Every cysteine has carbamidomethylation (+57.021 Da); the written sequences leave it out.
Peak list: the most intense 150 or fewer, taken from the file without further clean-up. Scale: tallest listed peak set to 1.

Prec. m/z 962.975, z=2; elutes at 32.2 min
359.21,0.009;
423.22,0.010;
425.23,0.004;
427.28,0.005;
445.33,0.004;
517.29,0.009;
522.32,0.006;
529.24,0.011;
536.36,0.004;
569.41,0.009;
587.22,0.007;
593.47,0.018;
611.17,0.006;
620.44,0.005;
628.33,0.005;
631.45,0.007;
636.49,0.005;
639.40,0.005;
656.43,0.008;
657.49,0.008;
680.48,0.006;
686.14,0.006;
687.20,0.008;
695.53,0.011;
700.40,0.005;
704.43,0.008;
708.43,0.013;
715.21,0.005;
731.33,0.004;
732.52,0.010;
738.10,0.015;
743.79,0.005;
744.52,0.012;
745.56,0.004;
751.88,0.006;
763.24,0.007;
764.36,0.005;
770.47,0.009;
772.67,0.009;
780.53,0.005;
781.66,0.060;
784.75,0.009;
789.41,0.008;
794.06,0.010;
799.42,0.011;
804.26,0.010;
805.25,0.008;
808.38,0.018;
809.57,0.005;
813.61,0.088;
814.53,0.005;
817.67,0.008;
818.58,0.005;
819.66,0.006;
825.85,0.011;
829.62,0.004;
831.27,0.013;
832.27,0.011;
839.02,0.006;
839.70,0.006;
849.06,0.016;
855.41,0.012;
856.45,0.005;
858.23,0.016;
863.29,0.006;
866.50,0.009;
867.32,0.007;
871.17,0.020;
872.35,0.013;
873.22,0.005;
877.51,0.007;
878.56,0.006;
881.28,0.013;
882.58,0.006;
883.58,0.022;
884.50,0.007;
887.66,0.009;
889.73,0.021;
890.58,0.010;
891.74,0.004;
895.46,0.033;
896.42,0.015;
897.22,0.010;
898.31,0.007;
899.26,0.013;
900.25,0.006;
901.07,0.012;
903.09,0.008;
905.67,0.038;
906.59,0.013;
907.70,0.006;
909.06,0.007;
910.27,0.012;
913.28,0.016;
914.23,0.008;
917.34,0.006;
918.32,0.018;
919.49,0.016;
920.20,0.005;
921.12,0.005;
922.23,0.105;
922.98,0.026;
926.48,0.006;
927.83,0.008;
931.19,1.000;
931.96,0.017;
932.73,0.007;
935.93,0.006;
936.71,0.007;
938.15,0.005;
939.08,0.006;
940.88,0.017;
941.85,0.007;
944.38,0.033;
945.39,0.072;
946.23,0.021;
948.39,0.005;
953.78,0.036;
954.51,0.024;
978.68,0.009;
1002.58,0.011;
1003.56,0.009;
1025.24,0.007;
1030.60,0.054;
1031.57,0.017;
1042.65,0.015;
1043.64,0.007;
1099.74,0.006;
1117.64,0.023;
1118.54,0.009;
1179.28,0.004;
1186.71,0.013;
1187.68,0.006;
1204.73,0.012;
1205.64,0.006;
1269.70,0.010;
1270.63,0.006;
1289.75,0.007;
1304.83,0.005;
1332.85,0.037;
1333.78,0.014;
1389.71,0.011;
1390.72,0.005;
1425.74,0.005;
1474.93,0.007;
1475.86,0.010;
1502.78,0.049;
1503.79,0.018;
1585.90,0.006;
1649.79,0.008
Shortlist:
1. PSDTVRNLFSSQGIM[Oxidation]EK - 0.99
Formula: C81H133N23O29S
Theoretical neutral mass: 1923.9360 Da
Bond coverage: 7 of 16
Organism: Bacillus subtilis
Order taken from the database: P1-S2, T4-L8, S11-Q12, G13-I14, M15-K17
Annotation: 813.61: y14^2 | 871.17: y15^2 | 883.58: b8 | 884.50: b8 M+1 | 895.46: y8 | 896.42: y8 M+1 | 905.67: y16-18^2 | 1030.60: b9 | 1031.57: b9 M+1 | 1117.64: b10 | 1118.54: b10 M+1 | 1332.85: b12 | 1333.78: b12 M+1 | 1502.78: b14 | 1503.79: b14 M+1

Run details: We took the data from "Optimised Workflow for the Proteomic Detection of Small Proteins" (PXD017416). The sample was obtained from Bacillus subtilis subsp. subtilis str. 168. Recorded for this sample: strain: 168 trp+; material: cells (intracellular proteins); extract: Lys-C digest; method: LTQ Orbitrap Elite, CID. Fragmentation | CID. Fragments were measured at unit resolution, so match them within 0.5 m/z.